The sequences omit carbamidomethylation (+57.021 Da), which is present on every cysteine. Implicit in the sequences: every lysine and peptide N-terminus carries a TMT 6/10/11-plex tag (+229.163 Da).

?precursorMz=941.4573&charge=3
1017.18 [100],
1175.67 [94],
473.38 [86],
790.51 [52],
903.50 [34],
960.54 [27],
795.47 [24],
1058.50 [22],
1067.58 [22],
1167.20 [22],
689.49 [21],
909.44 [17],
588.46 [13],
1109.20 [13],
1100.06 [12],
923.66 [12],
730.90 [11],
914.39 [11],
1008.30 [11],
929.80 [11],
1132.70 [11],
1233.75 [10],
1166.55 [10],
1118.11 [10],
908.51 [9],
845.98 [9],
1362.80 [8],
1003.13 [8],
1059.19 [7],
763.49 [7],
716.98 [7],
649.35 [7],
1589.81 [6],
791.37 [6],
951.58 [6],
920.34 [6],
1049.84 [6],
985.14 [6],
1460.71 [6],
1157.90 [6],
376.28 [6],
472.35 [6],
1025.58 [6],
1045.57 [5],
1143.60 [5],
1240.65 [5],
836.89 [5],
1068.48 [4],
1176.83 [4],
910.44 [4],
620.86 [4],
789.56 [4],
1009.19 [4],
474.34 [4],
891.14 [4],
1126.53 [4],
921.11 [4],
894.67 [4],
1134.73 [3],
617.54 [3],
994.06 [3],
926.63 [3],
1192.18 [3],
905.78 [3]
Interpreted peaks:
- 376.28: y1
- 473.38: y2
- 588.46: y3
- 689.49: y4
- 790.51: y5
- 1132.70: y8
- 1233.75: y9
- 617.54: y9²⁺
- 1362.80: y10
- 1192.18: y19²⁺
- 1025.58: b7
- 1126.53: b8
- 1240.65: b9
- 620.86: b9²⁺
- 649.35: b10²⁺
- 1460.71: b11
- 730.90: b11²⁺
- 1589.81: b12
- 795.47: b12²⁺
- 845.98: b13²⁺
- 960.54: b15²⁺
- 1017.18: b16²⁺
- 1067.58: b17²⁺
- 1118.11: b18²⁺
- 1175.67: b19²⁺
- 951.58: b15-H2O²⁺
- 1008.30: b16-H2O²⁺
- 1058.50: b17-H2O²⁺
- 1109.20: b18-H2O²⁺
- 1166.55: b19-H2O²⁺
- 903.50: b14²⁺ or y6
- 474.34: y2+i
- 791.37: y5+i
Candidates, best first:
* PLHADM[+15.9949]DTNGYETDNLTTDPK, probability 99%
Monoisotopic mass: 2821.3482 Da
Error: +0.7 ppm
Share of listed intensity explained: 76%
Backbone bonds with an ion: 14 of 20
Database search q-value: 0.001
From protein: Mesoderm induction early response protein 1 (MIER1, Q8N108)
Protein positions: 436-456
Precursor neutral mass: 2821.350 Da
Residues whose order the peaks leave open: P1-L2, H3-D7, D14-N15

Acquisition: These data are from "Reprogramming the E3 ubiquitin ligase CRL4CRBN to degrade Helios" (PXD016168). Organism: Homo sapiens. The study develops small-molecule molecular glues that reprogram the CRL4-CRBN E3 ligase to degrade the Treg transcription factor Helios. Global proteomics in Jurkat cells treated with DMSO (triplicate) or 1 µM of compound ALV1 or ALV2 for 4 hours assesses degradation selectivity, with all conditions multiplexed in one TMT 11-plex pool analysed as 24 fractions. Experimental condition: run type: fraction series; strain: Jurkat; material: cells; health: T-cell acute lymphoblastic leukemia cell line; time: 4 hours; tmt channels: vehicle (DMSO) x3, ALV1 1 µM, ALV2 1 µM; fraction: 12. Protein cleavage by trypsin. For these measurements the instrument was Orbitrap Fusion Lumos and fragmentation was done by CID. Fragments were measured at unit resolution, so match them within 0.5 m/z.